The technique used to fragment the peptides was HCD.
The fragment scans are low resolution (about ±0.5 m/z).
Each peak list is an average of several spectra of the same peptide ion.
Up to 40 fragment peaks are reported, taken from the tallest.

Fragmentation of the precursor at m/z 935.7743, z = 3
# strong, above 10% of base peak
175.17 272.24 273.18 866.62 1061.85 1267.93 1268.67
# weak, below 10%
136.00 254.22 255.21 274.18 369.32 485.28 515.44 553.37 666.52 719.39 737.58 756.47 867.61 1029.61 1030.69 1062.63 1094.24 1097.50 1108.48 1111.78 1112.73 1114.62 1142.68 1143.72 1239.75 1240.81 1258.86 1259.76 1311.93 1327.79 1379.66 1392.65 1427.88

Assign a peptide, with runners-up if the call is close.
{"RDAPIIAEYLGGAVNC[Carbamidomethyl]DAYHMTDPR": "firm"}

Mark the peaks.
y1 at 175.17, y2 or b2 at 272.24, b9 2+ at 515.44, b5 at 553.37, b6 at 666.52, b7 at 737.58, y6 at 756.47, b8 at 866.62, b8 M+1 at 867.61, b9 at 1029.61, b9 M+1 at 1030.69, y19-H2O 2+ or y19-NH3 2+ at 1061.85, b20 2+ at 1094.24, b10 at 1142.68, b10 M+1 at 1143.72, b12-NH3 at 1239.75, y23 2+ or b23 2+ at 1267.93, b13 at 1327.79, y11 at 1379.66

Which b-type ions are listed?
b5, b6, b7, b8, b9, b10, b13 and b20.

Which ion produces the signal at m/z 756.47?
For m/z 756.47, the assignment is y6: the last 6 residues (HMTDPR), charge 1+.

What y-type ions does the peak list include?
y1, y6 and y11.